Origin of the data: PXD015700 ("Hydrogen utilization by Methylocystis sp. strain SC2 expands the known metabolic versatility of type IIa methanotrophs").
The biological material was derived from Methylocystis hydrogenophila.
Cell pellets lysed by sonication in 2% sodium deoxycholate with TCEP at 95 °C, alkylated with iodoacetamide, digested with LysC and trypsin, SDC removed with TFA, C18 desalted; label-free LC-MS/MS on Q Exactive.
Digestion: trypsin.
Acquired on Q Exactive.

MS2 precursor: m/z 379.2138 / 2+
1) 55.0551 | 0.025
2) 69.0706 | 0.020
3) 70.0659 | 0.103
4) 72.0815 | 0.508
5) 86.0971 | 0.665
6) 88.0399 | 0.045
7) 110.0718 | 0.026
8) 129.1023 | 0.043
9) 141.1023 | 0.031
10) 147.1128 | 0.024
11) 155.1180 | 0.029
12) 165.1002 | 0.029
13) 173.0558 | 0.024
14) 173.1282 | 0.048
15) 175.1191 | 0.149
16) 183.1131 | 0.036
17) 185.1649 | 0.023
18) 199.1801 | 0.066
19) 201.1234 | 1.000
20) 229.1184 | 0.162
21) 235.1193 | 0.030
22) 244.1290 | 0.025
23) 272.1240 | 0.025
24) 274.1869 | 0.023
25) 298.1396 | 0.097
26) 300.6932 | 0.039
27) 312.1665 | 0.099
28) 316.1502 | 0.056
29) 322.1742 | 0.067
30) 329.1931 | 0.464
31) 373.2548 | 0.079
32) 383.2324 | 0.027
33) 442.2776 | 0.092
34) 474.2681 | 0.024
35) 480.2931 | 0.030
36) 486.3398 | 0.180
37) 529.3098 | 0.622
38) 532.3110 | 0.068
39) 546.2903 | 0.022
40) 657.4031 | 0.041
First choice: DLSIPGR (90%)
Monoisotopic mass: 756.4130 Da; Precursor mass error: +0.1 ppm; Intensity explained: 69%; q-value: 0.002; Observed mass: 756.413 Da; Residues the ladder does not order: D1-L2, P5-G6
Annotation: imm(P) = 70.0659, imm(L/I) = 86.0971, a1 = 88.0399, y1 = 175.1191, a2 = 201.1234, b2 = 229.1184, b3-H2O = 298.1396, y3-NH3 = 312.1665, b3 = 316.1502, y3 = 329.1931, y4 = 442.2776, y5 = 529.3098